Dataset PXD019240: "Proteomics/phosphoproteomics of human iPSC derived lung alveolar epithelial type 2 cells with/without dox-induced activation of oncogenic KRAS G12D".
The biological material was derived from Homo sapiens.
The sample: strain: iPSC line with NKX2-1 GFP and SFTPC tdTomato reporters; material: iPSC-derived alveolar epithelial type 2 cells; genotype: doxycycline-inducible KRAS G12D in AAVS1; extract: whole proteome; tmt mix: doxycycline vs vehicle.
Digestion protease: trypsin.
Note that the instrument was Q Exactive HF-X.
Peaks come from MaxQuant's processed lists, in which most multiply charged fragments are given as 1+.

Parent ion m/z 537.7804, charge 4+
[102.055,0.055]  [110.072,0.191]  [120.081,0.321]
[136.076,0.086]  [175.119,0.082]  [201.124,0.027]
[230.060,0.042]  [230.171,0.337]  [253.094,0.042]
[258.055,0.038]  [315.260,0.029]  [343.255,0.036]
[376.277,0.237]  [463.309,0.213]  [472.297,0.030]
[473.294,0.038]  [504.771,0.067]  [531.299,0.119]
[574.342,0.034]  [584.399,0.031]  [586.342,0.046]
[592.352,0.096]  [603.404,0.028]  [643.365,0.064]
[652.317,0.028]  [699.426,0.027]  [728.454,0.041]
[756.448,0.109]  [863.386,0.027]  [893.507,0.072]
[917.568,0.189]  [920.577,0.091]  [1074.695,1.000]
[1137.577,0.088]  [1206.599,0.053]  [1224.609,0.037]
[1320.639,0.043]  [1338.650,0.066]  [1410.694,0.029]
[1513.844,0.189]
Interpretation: (+229.16)-EINGIHDESNAFESK(+229.16)
Confidence: 99%
Mods: a TMT 6/10/11-plex tag on the N-terminus and a TMT 6/10/11-plex tag on K15 | Formula: C87[13C]8H148N22[15N]2O32 | Calculated mass: 2147.0901 Da | Error: +1.1 ppm | Backbone bonds with an ion: 12 of 14 | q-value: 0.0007 | Protein match: LIM domain only protein 7 (LMO7, Q8WWI1) | Residues: 1169-1183 | Organism: Homo sapiens | Observed mass: 2147.092 Da
Peak assignments: {"imm(E)": 102.06, "imm(H)": 110.07, "imm(F)": 120.08, "intact tag": 230.17, "int(HD)": 253.09, "y1": 376.28, "y2": 463.31, "b2": 472.30, "b7++": 504.77, "y3-H2O": 574.34, "b3": 586.34, "y3": 592.35, "b4": 643.37, "a5": 728.45, "b5": 756.45, "b6": 893.51, "b8": 1137.58, "b9-H2O": 1206.60, "b9": 1224.61, "b10-H2O": 1320.64, "b10": 1338.65}